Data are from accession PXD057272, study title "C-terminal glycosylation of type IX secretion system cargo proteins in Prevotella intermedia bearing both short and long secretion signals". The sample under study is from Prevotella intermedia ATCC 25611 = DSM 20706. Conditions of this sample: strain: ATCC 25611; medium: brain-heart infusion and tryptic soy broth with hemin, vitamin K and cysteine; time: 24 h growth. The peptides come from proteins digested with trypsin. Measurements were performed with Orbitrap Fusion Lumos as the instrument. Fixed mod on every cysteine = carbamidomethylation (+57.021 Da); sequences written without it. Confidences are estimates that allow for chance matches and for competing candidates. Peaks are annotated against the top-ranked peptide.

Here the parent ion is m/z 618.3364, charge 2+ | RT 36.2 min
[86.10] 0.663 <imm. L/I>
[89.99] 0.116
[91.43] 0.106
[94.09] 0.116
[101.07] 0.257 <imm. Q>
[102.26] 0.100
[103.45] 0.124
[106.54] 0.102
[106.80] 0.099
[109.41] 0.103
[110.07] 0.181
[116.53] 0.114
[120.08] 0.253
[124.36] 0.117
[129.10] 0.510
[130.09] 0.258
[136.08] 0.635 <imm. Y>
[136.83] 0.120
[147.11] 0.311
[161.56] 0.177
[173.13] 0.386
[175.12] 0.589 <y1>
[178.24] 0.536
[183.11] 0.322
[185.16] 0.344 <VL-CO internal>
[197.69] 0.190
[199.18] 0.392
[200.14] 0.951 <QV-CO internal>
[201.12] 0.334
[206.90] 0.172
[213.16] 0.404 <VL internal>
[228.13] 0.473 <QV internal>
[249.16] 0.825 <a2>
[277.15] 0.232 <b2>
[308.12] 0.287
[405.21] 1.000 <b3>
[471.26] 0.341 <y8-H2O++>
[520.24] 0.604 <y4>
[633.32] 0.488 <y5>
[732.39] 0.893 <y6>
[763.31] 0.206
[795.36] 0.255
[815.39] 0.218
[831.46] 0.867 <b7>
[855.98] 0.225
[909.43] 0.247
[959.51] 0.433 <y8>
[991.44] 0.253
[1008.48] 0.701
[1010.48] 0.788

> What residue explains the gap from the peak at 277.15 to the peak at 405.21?
Between the peaks lies a gap of 128.06, matching glutamine (Q), for which the residue mass is 128.06.

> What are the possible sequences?
LYQVVLN[+0.9840]TER
Conf.: 0.95
Also possible: nothing close

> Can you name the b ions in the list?
b2, b3 and b7.

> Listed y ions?
y1, y4, y5, y6 and y8.

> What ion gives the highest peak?
Ion: b3. m/z: 405.21. Corresponds to the first 3 residues (LYQ), charge 1+.

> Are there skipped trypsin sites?
None present.